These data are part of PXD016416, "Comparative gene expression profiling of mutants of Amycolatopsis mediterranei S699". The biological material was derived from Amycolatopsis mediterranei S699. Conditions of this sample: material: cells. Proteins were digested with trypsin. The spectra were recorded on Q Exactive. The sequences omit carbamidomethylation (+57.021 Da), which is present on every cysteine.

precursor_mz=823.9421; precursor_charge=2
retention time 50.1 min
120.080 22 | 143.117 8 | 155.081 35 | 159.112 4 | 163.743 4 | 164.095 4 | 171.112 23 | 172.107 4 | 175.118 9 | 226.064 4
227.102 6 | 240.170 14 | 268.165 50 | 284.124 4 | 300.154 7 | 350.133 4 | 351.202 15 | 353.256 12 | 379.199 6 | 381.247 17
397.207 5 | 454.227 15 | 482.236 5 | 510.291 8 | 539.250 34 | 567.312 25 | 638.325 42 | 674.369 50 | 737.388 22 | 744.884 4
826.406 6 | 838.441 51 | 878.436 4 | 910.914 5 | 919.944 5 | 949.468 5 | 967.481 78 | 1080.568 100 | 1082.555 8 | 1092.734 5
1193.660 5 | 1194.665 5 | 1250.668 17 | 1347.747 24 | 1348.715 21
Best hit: LGEPGIIETVVGSGYR (confidence 99%)
Cleavages seen: 12 of 15; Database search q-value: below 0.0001; Protein match: Two-component system response regulator (RAM_13340, A0A9R0U812); Position in protein: 198-213; Protein's organism: Amycolatopsis mediterranei; Observed mass: 1645.870 Da
Matched peaks: 143.117 a2 | 155.081 PG internal | 171.112 b2 | 175.118 y1 | 227.102 EP internal | 268.165 PGI internal | 284.124 GEP internal | 300.154 b3 | 379.199 b4-H2O | 381.247 PGII internal | 397.207 b4 | 454.227 b5 | 482.236 y4 | 510.291 PGIIE internal | 539.250 y5 | 567.312 b6 | 638.325 y6 | 674.369 y13++ | 737.388 y7 | 838.441 y8 | 949.468 y9-H2O | 967.481 y9 | 1080.568 y10 | 1193.660 y11 | 1194.665 y11 iso1 | 1250.668 y12